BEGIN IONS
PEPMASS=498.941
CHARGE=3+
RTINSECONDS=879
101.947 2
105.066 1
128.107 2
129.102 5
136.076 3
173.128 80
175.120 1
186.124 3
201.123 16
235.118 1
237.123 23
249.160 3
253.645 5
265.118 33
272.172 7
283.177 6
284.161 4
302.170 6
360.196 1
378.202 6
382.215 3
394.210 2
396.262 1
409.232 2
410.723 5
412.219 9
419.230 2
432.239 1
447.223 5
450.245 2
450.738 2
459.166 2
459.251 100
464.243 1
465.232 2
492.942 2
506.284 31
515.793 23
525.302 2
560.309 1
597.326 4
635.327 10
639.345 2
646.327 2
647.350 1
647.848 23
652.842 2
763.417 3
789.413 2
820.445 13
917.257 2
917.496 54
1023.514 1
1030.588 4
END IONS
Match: SITYLPGKEPHPR
Estimated probability: 0.99
PTMs: none; Elemental formula: C68H107N19O19; Calculated monoisotopic mass: 1493.7991 Da; Cleavages seen: 11 of 12; Observed mass: 1493.801 Da
Annotated peaks: {"136.076": "Y immonium", "173.128": "a2", "175.120": "y1", "186.124": "int GK", "201.123": "b2", "235.118": "int PH", "237.123": "int TY-CO", "253.645": "y4²⁺", "265.118": "int TY", "272.172": "y2", "283.177": "int PGK", "284.161": "b3-H2O", "302.170": "b3", "378.202": "int ITY", "382.215": "y6²⁺", "396.262": "int LPGK", "409.232": "y3", "410.723": "y7²⁺", "412.219": "int PGKE", "447.223": "b4-H2O", "450.245": "y8-H2O²⁺", "450.738": "y8-NH3²⁺", "459.251": "y8²⁺", "465.232": "b4", "492.942": "precursor-H2O³⁺", "506.284": "y4", "515.793": "y9²⁺", "560.309": "b5-H2O", "597.326": "y10²⁺", "635.327": "y5", "646.327": "int PGKEPH", "647.848": "y11²⁺", "763.417": "y6", "820.445": "y7", "917.496": "y8", "1030.588": "y9"}

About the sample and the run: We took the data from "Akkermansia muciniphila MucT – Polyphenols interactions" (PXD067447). Species sampled: Akkermansia muciniphila ATCC BAA-835. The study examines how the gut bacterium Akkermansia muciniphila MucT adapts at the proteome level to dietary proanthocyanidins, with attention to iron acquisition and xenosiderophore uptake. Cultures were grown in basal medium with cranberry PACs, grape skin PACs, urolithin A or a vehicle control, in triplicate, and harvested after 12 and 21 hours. Protease used: trypsin. These are HCD spectra acquired on Orbitrap Exploris 480.